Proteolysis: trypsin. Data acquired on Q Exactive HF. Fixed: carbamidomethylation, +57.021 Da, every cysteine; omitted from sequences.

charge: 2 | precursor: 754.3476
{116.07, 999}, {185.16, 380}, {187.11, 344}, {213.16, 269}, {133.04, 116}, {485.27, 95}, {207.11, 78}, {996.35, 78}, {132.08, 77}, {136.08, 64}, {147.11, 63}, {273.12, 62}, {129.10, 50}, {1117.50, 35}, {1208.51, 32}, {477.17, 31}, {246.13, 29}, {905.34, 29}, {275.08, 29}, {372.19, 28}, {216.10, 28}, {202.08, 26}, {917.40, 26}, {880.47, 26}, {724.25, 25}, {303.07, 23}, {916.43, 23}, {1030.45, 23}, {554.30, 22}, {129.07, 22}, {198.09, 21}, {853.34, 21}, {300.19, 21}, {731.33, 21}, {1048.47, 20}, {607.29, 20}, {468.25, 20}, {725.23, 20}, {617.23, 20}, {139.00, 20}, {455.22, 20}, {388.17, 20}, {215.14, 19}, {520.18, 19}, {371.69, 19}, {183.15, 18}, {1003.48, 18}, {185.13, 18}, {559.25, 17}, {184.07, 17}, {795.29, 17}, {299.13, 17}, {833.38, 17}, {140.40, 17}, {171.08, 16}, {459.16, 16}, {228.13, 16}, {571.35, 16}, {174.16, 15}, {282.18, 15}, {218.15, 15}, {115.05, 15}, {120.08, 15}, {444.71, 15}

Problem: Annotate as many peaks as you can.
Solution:
y(1)	116.07
y(2)	187.11
b(2)	213.16
b(3)	300.19
b(5)	485.27
b(8)	833.38
b(10)	1048.47
b(11)	1208.51
b(3)-H2O	282.18
b(5)-NH3	468.25
b(6)-H2O	554.30
b(9)-H2O	916.43
b(9)-NH3	917.40
b(10)-H2O	1030.45
a(2)	185.16
internal SN-H2O	184.07
internal LA	185.13
internal TN-H2O	198.09
internal SN	202.08
internal TN	216.10
internal SNA	273.12
internal NC	275.08
internal VSNA	372.19
internal NCL	388.17
internal CTTN	477.17
immonium C(cam)	133.04

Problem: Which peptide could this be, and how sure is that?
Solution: IVSNASCTTNCLAP (prob. 99%)

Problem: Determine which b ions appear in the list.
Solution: b2, b3, b5, b8, b10 and b11.

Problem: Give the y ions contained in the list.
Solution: y1 and y2.

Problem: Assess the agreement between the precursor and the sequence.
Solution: The calculated m/z comes out at 754.3476, for an error of 0.0 ppm.